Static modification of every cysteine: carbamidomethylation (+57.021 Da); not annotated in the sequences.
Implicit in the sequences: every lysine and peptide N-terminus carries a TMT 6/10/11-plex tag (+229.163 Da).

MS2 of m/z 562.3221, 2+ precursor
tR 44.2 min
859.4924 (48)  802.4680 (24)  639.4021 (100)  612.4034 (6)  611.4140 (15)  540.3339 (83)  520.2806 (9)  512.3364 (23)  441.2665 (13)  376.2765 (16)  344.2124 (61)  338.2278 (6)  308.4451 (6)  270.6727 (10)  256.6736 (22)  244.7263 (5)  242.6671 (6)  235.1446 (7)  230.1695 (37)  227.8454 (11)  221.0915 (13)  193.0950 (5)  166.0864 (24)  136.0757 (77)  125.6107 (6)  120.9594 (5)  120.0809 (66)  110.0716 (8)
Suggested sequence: NPVVYGVF (0.99)
Molecular formula: C52[13C]4H83N10[15N]O13; Calculated mass: 1122.6276 Da; Error: +1.8 ppm; Bonds covered: 7 of 7; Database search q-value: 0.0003; Neutral mass: 1122.630 Da
Peak assignments: 120.0809: immonium F, 136.0757: immonium Y, 166.0864: y1, 221.0915: int YG, 230.1695: whole tag, 344.2124: b1, 441.2665: b2, 512.3364: a3, 540.3339: b3, 639.4021: b4, 802.4680: b5, 859.4924: b6

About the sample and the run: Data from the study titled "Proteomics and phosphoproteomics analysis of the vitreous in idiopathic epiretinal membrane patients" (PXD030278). The specimen is from Homo sapiens. The proteins had been digested by trypsin. Instrument and fragmentation method: Orbitrap Exploris 480, HCD.